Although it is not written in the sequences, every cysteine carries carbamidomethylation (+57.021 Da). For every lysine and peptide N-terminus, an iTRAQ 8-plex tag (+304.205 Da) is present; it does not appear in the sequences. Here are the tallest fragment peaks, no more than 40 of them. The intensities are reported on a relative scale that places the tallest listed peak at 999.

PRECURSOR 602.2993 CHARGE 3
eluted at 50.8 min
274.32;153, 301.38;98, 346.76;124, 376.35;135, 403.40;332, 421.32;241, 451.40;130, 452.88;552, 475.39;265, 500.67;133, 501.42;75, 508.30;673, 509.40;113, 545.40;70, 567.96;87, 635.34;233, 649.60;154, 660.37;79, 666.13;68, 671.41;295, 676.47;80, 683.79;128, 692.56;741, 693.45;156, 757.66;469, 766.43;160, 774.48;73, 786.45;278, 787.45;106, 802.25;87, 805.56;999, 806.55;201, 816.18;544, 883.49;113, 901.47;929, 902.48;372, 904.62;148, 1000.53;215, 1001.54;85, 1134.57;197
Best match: AVCGLVDDYSM(ox)VR
Certainty: 0.99
Modified residues: oxidation on M11; Elemental formula: C69[13C]7H125N20[15N]O25S2; Monoisotopic mass: 1803.8802 Da; Mass error: -2.3 ppm; Explained intensity: 93%; Cleavages seen: 12 of 12; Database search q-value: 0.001; Protein match: GPN-loop GTPase 3 (Gpn3, G3V652); Position in protein: 217-229
Marked peaks:
274.32;153 <y2>, 301.38;98 <?>, 346.76;124 <b4^2>, 376.35;135 <b1>, 403.40;332 <b5^2 or y3-18>, 421.32;241 <y3>, 451.40;130 <y7^2>, 452.88;552 <b6^2>, 475.39;265 <b2>, 500.67;133 <y8^2>, 501.42;75 <?>, 508.30;673 <y4>, 509.40;113 <y4 13C>, 545.40;70 <?>, 567.96;87 <b8^2>, 635.34;233 <b3>, 649.60;154 <b9^2>, 660.37;79 <?>, 666.13;68 <y11^2>, 671.41;295 <y5>, 676.47;80 <?>, 683.79;128 <?>, 692.56;741 <b4>, 693.45;156 <b4 13C>, 757.66;469 <b11-18^2>, 766.43;160 <b11^2>, 774.48;73 <?>, 786.45;278 <y6>, 787.45;106 <y6 13C>, 802.25;87 <?>, 805.56;999 <b5>, 806.55;201 <b5 13C>, 816.18;544 <b12^2>, 883.49;113 <y7-18>, 901.47;929 <y7>, 902.48;372 <y7 13C>, 904.62;148 <b6>, 1000.53;215 <y8>, 1001.54;85 <y8 13C>, 1134.57;197 <b8>

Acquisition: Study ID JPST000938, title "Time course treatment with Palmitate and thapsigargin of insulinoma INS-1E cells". The analysed material came from Rattus rattus. Sample details: material: INS-1E insulinoma cells; strain: INS-1E. The digestion used trypsin. Instrument = LTQ Orbitrap Velos; fragmentation = CID. The fragment scans are low resolution (about ±0.5 m/z).